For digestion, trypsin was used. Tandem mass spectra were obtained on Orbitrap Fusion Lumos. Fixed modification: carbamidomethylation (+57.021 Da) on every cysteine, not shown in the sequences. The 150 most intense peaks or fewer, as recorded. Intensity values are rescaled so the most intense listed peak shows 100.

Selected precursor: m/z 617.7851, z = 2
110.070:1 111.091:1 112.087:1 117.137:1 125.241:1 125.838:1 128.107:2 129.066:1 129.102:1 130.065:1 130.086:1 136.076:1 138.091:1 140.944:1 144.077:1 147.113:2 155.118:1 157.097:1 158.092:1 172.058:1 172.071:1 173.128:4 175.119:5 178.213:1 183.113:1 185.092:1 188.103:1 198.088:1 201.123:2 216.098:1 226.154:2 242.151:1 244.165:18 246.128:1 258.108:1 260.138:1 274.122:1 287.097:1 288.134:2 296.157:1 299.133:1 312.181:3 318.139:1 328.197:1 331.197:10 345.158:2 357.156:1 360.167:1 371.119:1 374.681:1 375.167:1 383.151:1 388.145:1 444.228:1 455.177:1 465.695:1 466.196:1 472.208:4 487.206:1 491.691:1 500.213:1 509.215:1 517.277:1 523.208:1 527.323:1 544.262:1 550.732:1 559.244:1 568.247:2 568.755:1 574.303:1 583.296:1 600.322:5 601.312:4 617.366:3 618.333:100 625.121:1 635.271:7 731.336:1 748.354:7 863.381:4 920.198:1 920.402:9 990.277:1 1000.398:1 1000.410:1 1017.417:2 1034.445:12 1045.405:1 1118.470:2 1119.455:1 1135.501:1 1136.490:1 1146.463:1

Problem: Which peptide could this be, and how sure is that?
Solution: VTNGDLYCHR (prob. 99%)

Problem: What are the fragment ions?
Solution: y1+ (175.119); y2+ (312.181); y3+ (472.208); y4+ (635.271); y5+ (748.354); y5++ (374.681); y6+ (863.381); y7+ (920.402); y8+ (1034.445); y9+ (1135.501); y9++ (568.247); b2+ (201.123); y1-NH3+ (158.092); y3-NH3+ (455.177); y8-NH3+ (1017.417); y8-NH3++ (509.215); y9-NH3+ (1118.470); y9-H2O++ (559.244); b2-H2O+ (183.113); a2+ (173.128); internal NG-CO (144.077); internal NG (172.071); internal TN-CO (188.103); internal TN-H2O (198.088); internal TN (216.098); internal NGD (287.097); internal TNGD (388.145); imm(H) (110.070); imm(R-NH3) (112.087); imm(Y) (136.076)

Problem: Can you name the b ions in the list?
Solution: b2.